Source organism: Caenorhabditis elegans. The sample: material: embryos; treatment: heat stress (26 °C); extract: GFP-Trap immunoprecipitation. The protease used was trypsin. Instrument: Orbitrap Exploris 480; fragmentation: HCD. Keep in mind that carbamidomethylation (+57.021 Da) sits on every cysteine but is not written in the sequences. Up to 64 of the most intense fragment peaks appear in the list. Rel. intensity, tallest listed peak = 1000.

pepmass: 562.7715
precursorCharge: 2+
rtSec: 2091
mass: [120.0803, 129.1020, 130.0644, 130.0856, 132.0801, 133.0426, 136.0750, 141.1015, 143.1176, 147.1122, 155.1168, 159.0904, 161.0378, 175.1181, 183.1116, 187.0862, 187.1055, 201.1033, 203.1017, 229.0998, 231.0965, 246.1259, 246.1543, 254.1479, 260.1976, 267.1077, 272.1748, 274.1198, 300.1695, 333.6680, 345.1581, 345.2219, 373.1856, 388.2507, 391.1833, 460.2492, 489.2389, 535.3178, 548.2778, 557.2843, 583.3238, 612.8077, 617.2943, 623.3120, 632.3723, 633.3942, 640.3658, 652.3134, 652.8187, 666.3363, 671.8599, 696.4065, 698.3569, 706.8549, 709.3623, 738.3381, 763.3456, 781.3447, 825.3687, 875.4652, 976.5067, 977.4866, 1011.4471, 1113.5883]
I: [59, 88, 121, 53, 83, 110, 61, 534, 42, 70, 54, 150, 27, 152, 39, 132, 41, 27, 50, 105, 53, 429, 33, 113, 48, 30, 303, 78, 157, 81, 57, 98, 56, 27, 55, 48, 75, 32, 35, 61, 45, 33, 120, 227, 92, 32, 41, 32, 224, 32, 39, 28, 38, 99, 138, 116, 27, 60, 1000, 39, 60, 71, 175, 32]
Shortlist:
- LWSDYDVAR (99%)
Elemental formula: C51H73N13O16
Precursor error: -1.2 ppm
Share of listed intensity explained: 38%
Backbone bonds with an ion: 8 of 8
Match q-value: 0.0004
Measured neutral mass: 1123.528 Da
Residues whose order the peaks leave open: none
Assignments: 136.0750 immonium Y; 159.0904 immonium W; 175.1181 y1; 246.1543 y2; 272.1748 a2; 300.1695 b2; 345.2219 y3; 460.2492 y4; 623.3120 y5; 738.3381 y6; 825.3687 y7; 1011.4471 y8